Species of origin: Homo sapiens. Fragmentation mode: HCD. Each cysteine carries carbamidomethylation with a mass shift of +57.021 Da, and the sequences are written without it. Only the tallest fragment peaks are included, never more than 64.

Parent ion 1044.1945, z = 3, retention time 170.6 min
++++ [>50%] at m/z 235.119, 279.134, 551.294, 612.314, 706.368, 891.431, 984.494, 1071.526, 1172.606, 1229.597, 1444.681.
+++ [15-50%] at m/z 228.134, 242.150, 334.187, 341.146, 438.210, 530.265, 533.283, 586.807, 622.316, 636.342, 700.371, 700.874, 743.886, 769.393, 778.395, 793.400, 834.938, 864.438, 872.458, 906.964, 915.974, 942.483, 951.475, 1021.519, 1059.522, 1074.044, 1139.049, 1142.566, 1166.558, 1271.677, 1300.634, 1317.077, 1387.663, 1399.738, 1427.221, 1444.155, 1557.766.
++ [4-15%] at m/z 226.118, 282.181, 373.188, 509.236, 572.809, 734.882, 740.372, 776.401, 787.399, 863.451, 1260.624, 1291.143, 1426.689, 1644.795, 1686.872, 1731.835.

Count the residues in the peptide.
Residues: 30.

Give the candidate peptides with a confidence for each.
AQHTLPQDPAIVQSSLGSASASPFQPHVPY
Match confidence: 0.99
Runners-up: none found

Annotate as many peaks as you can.
279.134 [y2], 612.314 [y5], 740.372 [y6], 984.494 [y8], 1071.526 [y9], 1142.566 [y10], 1229.597 [y11], 1300.634 [y12], 1387.663 [y13], 1444.681 [y14], 1557.766 [y15], 1644.795 [y16], 1731.835 [y17], 438.210 [b4], 551.294 [b5], 776.401 [b7], 891.431 [b8], 1059.522 [b10], 530.265 [b10++], 1172.606 [b11], 586.807 [b11++], 1271.677 [b12], 636.342 [b12++], 1399.738 [b13], 700.371 [b13++], 743.886 [b14++], 787.399 [b15++], 1686.872 [b16], 872.458 [b17++], 915.974 [b18++], 1074.044 [b22++], 533.283 [b5-H2O], 734.882 [b14-H2O++], 778.395 [b15-H2O++], 834.938 [b16-H2O++], 863.451 [b17-H2O++], 906.964 [b18-H2O++], 942.483 [b19-H2O++], 1021.519 [b21-H2O++], 226.118 [internal PQ], 228.134 [internal VQ], 235.119 [internal PH], 282.181 [internal PAI], 334.187 [internal PHV], 341.146 [internal PQD], 373.188 [internal PFQ], 509.236 [internal PQDPA], 622.316 [internal PQDPAI], 706.368 [internal PFQPHV], 700.874 [b13++ isotope]

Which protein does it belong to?
Protein LSM14 homolog B (LSM14B, Q9BX40), residues 85 to 114.

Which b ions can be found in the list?
b4, b5, b7, b8, b10, b11, b12, b13, b14, b15, b16, b17, b18 and b22.